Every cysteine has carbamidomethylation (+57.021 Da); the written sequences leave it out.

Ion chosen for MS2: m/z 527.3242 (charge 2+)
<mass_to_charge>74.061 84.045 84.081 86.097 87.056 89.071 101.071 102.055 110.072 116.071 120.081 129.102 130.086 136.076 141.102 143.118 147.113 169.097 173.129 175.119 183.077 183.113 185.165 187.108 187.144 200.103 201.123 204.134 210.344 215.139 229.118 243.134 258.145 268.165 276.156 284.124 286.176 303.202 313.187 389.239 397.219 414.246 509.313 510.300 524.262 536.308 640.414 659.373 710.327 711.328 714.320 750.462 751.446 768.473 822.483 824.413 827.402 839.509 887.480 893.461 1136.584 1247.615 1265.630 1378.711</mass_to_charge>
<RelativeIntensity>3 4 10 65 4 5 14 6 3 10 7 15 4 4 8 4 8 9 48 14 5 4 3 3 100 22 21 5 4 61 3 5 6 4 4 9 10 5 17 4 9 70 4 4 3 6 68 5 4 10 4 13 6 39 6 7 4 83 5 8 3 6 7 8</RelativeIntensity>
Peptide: TLAQLLPAAR (confidence 90%)
Elemental formula: C47H84N14O13; Calculated mass: 1052.6342 Da; Precursor error: -0.4 ppm; Explained intensity: 59%; Bonds covered: 4 of 9; Observed mass: 1052.634 Da; Order taken from the database: T1-L2, Q4-L6, P7-A9
Fragment matches:
- a1, 74.061
- Imm-Q-17, 84.045
- Imm-L/I, 86.097
- Imm-Q, 101.071
- PA-28 internal, 141.102
- PA internal, 169.097
- y1, 175.119
- a2, 187.144
- AQ internal, 200.103
- b2, 215.139
- b3-18, 268.165
- b3, 286.176
- LAQ internal, 313.187
- y4-17, 397.219
- y4, 414.246
- b5-18, 509.313
- y7-17, 751.446
- y7, 768.473
- y8-17, 822.483
- y8, 839.509

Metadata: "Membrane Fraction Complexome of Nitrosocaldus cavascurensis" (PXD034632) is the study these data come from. Sample origin: Candidatus Nitrosocaldus cavascurensis. Conditions of this sample: material: cell membrane fraction; medium: freshwater medium with 1 mM ammonium chloride and 1 mM pyruvate; setting: bioreactor batch culture at 68 °C, pH 7.0; extract: n-dodecyl-beta-D-maltoside solubilized membrane proteins, blue-native PAGE gel bands. The digesting enzyme was trypsin. Acquired on Q Exactive HF. Fragment m/z values are singly charged equivalents where a charge could be assigned, and as recorded otherwise.